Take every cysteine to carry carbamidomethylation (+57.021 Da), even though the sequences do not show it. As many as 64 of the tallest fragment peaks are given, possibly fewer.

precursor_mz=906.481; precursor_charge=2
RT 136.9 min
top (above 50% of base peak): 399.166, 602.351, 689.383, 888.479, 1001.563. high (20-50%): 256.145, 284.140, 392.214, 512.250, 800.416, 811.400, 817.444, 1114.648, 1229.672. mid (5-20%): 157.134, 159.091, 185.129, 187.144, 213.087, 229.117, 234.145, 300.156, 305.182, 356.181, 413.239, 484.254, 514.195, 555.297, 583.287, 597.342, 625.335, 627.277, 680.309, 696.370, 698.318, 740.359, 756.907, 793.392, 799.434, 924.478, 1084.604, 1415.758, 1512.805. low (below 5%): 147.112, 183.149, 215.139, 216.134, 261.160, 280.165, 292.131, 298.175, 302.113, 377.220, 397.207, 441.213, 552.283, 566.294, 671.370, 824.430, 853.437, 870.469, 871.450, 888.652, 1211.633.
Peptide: ALDPWDLLAQSPISASK [99%]
Modifications: none; Chemical formula: C82H130N20O26; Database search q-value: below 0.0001; Protein: Oligoendopeptidase F (B9G79_01560, A0A1Z3ND22); Organism: Bdellovibrio bacteriovorus; Order not fixed by the main ion series: A1-L2, P12-I13
Ion assignments: 147.112 [y1], 157.134 [a2], 159.091 [imm W], 185.129 [b2], 213.087 [internal-DP], 216.134 [y2-H2O], 229.117 [internal-LD], 234.145 [y2], 256.145 [internal-PW-CO], 280.165 [internal-SPI-H2O], 284.140 [internal-PW], 298.175 [internal-SPI], 300.156 [b3], 302.113 [internal-WD], 305.182 [y3], 392.214 [y4], 397.207 [b4], 399.166 [internal-DPW], 413.239 [internal-DLLA], 512.250 [internal-LDPW], 514.195 [internal-DPWD], 555.297 [a5], 583.287 [b5], 602.351 [y6], 625.335 [internal-PWDLL], 671.370 [y7-H2O], 680.309 [b6-H2O], 689.383 [y7], 696.370 [internal-PWDLLA], 698.318 [b6], 756.907 [y14++], 793.392 [b7-H2O], 799.434 [y8-H2O], 800.416 [y8-NH3], 811.400 [b7], 817.444 [y8], 870.469 [y9-H2O], 871.450 [y9-NH3], 888.479 [y9], 924.478 [b8], 1001.563 [y10], 1114.648 [y11], 1229.672 [y12], 1415.758 [y13], 1512.805 [y14]

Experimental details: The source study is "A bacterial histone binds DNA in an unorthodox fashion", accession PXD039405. The sample was digested using trypsin. Spectra were acquired by HCD fragmentation.